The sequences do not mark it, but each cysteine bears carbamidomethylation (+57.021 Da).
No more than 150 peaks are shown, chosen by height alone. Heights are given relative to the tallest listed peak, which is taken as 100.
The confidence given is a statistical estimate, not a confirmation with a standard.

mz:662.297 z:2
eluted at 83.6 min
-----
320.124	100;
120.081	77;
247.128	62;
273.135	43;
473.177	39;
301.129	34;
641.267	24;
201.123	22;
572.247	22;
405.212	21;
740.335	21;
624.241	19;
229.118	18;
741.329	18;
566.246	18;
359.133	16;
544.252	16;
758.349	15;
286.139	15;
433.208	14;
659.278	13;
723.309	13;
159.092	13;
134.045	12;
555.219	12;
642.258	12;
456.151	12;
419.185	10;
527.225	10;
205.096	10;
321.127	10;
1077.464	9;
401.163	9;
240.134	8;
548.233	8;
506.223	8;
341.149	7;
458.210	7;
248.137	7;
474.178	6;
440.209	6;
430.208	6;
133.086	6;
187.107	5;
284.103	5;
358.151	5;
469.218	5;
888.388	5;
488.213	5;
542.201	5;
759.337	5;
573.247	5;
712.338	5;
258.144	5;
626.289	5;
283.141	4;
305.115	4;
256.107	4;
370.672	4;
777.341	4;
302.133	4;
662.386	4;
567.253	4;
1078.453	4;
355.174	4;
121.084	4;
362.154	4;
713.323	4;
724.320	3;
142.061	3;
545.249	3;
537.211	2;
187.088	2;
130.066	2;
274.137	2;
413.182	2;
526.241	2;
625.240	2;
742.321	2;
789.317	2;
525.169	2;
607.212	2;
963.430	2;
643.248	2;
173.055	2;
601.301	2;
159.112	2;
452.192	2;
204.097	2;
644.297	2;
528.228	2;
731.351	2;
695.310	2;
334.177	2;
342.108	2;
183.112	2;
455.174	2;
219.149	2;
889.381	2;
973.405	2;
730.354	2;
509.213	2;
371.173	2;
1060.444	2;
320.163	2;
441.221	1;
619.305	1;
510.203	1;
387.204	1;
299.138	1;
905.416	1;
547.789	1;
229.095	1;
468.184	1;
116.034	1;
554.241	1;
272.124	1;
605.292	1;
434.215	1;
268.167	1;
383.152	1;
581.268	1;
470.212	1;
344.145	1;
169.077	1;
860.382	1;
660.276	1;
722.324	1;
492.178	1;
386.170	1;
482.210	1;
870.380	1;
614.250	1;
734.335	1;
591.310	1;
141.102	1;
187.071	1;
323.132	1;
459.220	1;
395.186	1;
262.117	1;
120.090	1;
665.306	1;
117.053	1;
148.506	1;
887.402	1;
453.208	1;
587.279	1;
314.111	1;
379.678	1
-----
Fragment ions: 134.045 [y1+ +D]; 247.128 [y2+ +L]; 362.154 [y3+ +D]; 566.246 [y5+ +FG]; 301.129 [b2+ +NW]; 358.151 [b3+ +G]; 473.177 [b4+ +D]; 572.247 [b5+ +V]; 659.278 [b6+ +S]; 758.349 [b7+ +V]; 905.416 [b8+ +F]; 1077.464 [b10+ +GD]; 116.034 [y1-H2O+]; 229.118 [y2-H2O+]; 344.145 [y3-H2O+]; 401.163 [y4-H2O+]; 548.233 [y5-H2O+]; 734.335 [y7-H2O+]; 284.103 [b2-NH3+]; 456.151 [b4-NH3+]; 554.241 [b5-H2O+]; 555.219 [b5-NH3+]; 641.267 [b6-H2O+]; 642.258 [b6-NH3+]; 740.335 [b7-H2O+]; 741.329 [b7-NH3+]; 887.402 [b8-H2O+]; 888.388 [b8-NH3+]; 1060.444 [b10-NH3+]; 273.135 [a2+]; 544.252 [a5+]; 730.354 [a7+]; 159.112 [internal-VS-CO]; 173.055 [internal-GD]; 187.107 [internal-VS]; 205.096 [internal-FG]; 272.124 [internal-GDV]; 286.139 [internal-GDL]; 302.133 [internal-DVS]; 320.124 [internal-FGD]; 334.177 [internal-SVF]; 359.133 [internal-WGD]; 433.208 [internal-FGDL]; 120.081 [immonium F]; 159.092 [immonium W]; 121.084 [immonium F M+1]; 274.137 [a2+ M+1]; 321.127 [internal-FGD M+1]; 434.215 [internal-FGDL M+1]; 474.178 [b4+ M+1]; 567.253 [y5+ M+1]; 573.247 [b5+ M+1]; 660.276 [b6+ M+1]
Suggested sequence: NWGDVSVFGDLD
Conf.: 99%
Close rivals: none found
Modifications: none; Bonds covered: 10 of 11; Protein: arginine kinase (PSYICH_LOCUS4145, A0A9P0CNS8); Protein positions: 103-114; Species: Psylliodes chrysocephalus; Specificity: one end was not made by the enzyme; Order taken from the database: N1-W2

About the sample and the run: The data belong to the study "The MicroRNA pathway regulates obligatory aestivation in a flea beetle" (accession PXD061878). Species: Psylliodes chrysocephalus. The sample: material: whole body, adult females (pool of 4). Enzyme used for proteolysis: trypsin. Instrument: Q Exactive (fragmentation by HCD).